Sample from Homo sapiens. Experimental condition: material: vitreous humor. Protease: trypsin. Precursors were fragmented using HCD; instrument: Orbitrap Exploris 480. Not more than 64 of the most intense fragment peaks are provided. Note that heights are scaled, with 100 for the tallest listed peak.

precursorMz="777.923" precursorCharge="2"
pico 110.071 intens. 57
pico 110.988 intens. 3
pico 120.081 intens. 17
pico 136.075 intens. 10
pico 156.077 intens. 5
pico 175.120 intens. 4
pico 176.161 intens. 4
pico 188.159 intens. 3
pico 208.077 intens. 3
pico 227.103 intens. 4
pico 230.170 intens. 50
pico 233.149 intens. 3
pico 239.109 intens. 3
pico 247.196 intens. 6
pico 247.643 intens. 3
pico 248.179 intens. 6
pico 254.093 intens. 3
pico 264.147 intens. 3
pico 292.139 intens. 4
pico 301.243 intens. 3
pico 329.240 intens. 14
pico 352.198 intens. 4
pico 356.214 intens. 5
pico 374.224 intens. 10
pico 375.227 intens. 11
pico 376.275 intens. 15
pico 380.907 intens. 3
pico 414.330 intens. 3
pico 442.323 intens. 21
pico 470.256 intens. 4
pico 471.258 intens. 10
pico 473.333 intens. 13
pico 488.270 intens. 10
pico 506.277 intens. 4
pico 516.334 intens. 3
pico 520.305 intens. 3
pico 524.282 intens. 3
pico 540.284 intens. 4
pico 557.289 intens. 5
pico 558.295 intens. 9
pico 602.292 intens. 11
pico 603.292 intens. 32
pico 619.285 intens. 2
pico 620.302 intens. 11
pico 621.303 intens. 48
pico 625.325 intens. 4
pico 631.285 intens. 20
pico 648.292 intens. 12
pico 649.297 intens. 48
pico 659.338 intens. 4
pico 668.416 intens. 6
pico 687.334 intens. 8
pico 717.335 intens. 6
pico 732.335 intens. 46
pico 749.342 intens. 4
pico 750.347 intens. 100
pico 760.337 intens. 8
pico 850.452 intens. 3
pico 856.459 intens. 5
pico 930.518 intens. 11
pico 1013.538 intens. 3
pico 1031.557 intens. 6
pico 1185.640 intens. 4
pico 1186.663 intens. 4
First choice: [TMT6plex]-VLPEFDTPGHTL, likely
Ions assigned:
pico 110.071 intens. 57 Imm-H
pico 110.988 intens. 3 none
pico 120.081 intens. 17 Imm-F
pico 136.075 intens. 10 none
pico 156.077 intens. 5 none
pico 175.120 intens. 4 none
pico 176.161 intens. 4 none
pico 188.159 intens. 3 none
pico 208.077 intens. 3 none
pico 227.103 intens. 4 none
pico 230.170 intens. 50 intact tag
pico 233.149 intens. 3 y2
pico 239.109 intens. 3 none
pico 247.196 intens. 6 none
pico 247.643 intens. 3 none
pico 248.179 intens. 6 none
pico 254.093 intens. 3 none
pico 264.147 intens. 3 none
pico 292.139 intens. 4 PGH internal
pico 301.243 intens. 3 a1
pico 329.240 intens. 14 b1
pico 352.198 intens. 4 y3-H2O
pico 356.214 intens. 5 none
pico 374.224 intens. 10 none
pico 375.227 intens. 11 none
pico 376.275 intens. 15 none
pico 380.907 intens. 3 none
pico 414.330 intens. 3 a2
pico 442.323 intens. 21 b2
pico 470.256 intens. 4 none
pico 471.258 intens. 10 none
pico 473.333 intens. 13 none
pico 488.270 intens. 10 none
pico 506.277 intens. 4 y5-H2O
pico 516.334 intens. 3 none
pico 520.305 intens. 3 none
pico 524.282 intens. 3 y5
pico 540.284 intens. 4 none
pico 557.289 intens. 5 none
pico 558.295 intens. 9 none
pico 602.292 intens. 11 none
pico 603.292 intens. 32 none
pico 619.285 intens. 2 none
pico 620.302 intens. 11 none
pico 621.303 intens. 48 none
pico 625.325 intens. 4 y6
pico 631.285 intens. 20 none
pico 648.292 intens. 12 none
pico 649.297 intens. 48 none
pico 659.338 intens. 4 none
pico 668.416 intens. 6 b4
pico 687.334 intens. 8 none
pico 717.335 intens. 6 none
pico 732.335 intens. 46 none
pico 749.342 intens. 4 none
pico 750.347 intens. 100 none
pico 760.337 intens. 8 none
pico 850.452 intens. 3 none
pico 856.459 intens. 5 none
pico 930.518 intens. 11 b6
pico 1013.538 intens. 3 b7-H2O
pico 1031.557 intens. 6 b7
pico 1185.640 intens. 4 b9
pico 1186.663 intens. 4 none